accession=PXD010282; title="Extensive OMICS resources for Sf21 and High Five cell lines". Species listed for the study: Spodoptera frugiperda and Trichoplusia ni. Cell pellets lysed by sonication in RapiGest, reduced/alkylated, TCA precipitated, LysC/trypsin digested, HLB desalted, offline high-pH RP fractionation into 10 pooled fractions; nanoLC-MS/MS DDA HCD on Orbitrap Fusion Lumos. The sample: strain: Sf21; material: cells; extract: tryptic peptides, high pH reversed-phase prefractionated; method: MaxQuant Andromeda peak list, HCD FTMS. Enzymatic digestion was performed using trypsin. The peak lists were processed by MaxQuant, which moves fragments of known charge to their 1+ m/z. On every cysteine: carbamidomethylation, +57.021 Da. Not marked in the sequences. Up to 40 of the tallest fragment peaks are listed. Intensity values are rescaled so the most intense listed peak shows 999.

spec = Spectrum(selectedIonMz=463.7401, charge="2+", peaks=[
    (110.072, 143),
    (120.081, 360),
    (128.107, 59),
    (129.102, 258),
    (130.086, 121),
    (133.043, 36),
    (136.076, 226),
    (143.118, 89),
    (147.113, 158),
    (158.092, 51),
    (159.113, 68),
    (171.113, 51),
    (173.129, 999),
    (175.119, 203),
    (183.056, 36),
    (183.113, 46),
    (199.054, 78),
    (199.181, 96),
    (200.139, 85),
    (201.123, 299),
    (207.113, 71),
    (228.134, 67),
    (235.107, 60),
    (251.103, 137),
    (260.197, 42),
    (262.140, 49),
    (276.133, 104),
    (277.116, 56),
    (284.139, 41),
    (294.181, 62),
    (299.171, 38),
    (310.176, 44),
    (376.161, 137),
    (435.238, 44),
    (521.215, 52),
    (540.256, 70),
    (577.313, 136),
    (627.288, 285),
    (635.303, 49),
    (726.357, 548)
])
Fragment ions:
mz,ion
120.081,imm(F)
158.092,y1-NH3
173.129,a2
175.119,y1
183.113,b2-H2O
201.123,b2
207.113,int SF-CO
235.107,int SF
376.161,y2-NH3
540.256,y3
627.288,y4
726.357,y5
Putative IDs: {"TVVSFW[Dioxidation]R": "very likely"}
Elemental formula: C43H63N11O12; Calculated monoisotopic mass: 925.4658 Da; Precursor error: -0.1 ppm; Backbone bonds with an ion: 4 of 6; Neutral mass: 925.466 Da; Order taken from the database: T1-V2, F5-W6